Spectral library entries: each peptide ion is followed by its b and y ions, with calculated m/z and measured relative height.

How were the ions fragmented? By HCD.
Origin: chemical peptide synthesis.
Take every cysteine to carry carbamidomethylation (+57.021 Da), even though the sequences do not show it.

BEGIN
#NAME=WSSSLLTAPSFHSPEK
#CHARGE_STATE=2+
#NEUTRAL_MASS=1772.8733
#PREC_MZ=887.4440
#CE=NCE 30
mz  Height  label
147.113  8  y1
274.119  18  b2
276.155  2  y2
361.151  3  b3
373.208  28  y3
448.183  6  b4
460.240  21  y4
561.267  9  b5
597.299  18  y5
607.314  2  y11++
674.351  5  b6
744.367  8  y6
750.888  2  y14++
831.400  6  y7
928.452  100  y8
999.489  48  y9
1100.537  82  y10
1213.621  47  y11
1314.648  2  b12
1326.705  7  y12
1413.737  7  y13
1500.769  7  y14
1587.801  4  y15
END

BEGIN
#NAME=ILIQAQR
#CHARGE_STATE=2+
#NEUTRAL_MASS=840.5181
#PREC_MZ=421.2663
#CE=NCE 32
mz  Height  label
175.119  10  y1
227.175  29  b2
251.640  1  y4++
303.178  3  y2
308.182  2  y5++
340.259  1  b3
364.724  1  y6++
374.215  22  y3
502.273  50  y4
615.357  100  y5
728.441  31  y6
END

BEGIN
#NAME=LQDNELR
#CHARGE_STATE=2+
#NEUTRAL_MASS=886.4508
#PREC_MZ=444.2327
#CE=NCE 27
mz  Height  label
175.119  7  y1
242.150  21  b2
266.148  1  y4++
288.203  12  y2
323.661  1  y5++
357.177  2  b3
387.691  10  y6++
417.246  3  y3
531.289  15  y4
600.262  1  b5
646.315  100  y5
713.346  1  b6
774.374  26  y6
END

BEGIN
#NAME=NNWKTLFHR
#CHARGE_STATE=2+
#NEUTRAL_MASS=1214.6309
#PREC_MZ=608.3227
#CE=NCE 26
mz  Height  label
175.119  40  y1
229.093  45  b2
312.178  12  y2
415.172  31  b3
459.246  22  y3
494.280  49  y7++
551.301  29  y8++
572.330  29  y4
644.315  11  b5
673.378  100  y5
801.473  74  y6
987.552  35  y7
1041.526  8  b8
END

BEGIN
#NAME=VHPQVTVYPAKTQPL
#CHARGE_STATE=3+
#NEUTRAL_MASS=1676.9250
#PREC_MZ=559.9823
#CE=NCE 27
mz  Height  label
132.102  6  y1
229.155  37  y2
237.135  11  b2
281.161  1  b5++
331.685  8  b6++
377.727  64  y7++
381.219  5  b7++
459.258  17  y8++
462.246  5  b4
462.751  3  b8++
561.314  12  b5
586.356  5  y5
657.393  9  y6
661.367  2  b12++
662.362  20  b6
721.406  2  y13++
725.396  8  b13++
754.446  100  y7
761.430  61  b7
917.509  14  y8
924.494  19  b8
END

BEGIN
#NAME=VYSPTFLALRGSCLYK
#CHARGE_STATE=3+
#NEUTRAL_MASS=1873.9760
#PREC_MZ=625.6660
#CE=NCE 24
mz  Height  label
147.113  1  y1
263.139  15  b2
310.176  1  y2
350.171  6  b3
534.287  1  y9++
590.829  1  y10++
664.363  2  y11++
670.323  1  y5
714.887  3  y12++
727.344  1  y6
763.413  37  y13++
806.929  100  y14++
808.424  1  b7
879.461  2  b8
888.461  17  y15++
END

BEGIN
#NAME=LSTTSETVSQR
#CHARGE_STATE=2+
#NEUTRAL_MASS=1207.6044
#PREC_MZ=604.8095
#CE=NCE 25
mz  Height  label
175.119  8  y1
201.123  31  b2
302.171  5  b3
303.178  10  y2
360.188  1  y6++
390.210  56  y3
403.219  7  b4
403.704  2  y7++
454.228  16  y8++
489.278  28  y4
490.251  3  b5
504.751  41  y9++
548.267  11  y10++
590.326  61  y5
619.293  4  b6
719.368  51  y6
806.400  100  y7
819.409  2  b8
906.441  1  b9
907.448  58  y8
1008.496  55  y9
1095.528  27  y10
END

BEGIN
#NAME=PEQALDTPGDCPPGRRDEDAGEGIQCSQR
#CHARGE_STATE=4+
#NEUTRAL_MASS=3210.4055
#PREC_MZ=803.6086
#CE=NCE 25
mz  Height  label
175.119  9  y1
227.103  84  b2
355.161  63  b3
426.198  44  b4
539.282  24  b5
654.309  21  b6
702.976  9  b19+++
729.992  65  y19+++
787.342  6  y21+++
788.677  12  b22+++
819.693  59  y22+++
848.404  12  y7
853.375  77  y23+++
891.717  93  y24+++
929.412  55  y25+++
953.091  50  y26+++
995.777  65  y27+++
996.447  100  b18++
1038.792  29  y28+++
1094.484  8  y19++
1105.505  13  y10
END